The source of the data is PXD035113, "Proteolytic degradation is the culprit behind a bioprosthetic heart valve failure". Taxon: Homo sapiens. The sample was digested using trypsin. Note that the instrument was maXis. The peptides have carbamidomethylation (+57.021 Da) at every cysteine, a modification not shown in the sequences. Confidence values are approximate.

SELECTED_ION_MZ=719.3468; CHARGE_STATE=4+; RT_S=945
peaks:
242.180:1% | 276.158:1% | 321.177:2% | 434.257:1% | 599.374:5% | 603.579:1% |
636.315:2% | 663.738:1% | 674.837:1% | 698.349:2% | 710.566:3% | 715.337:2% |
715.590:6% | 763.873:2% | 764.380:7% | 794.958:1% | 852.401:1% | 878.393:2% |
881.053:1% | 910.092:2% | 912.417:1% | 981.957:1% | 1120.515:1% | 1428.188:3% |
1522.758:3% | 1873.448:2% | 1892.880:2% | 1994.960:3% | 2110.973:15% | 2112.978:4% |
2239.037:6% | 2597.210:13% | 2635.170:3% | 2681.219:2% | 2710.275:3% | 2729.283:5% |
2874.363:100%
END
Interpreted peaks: none made
Ranked matches: no peptide assigned
Neutral mass: 2873.358 Da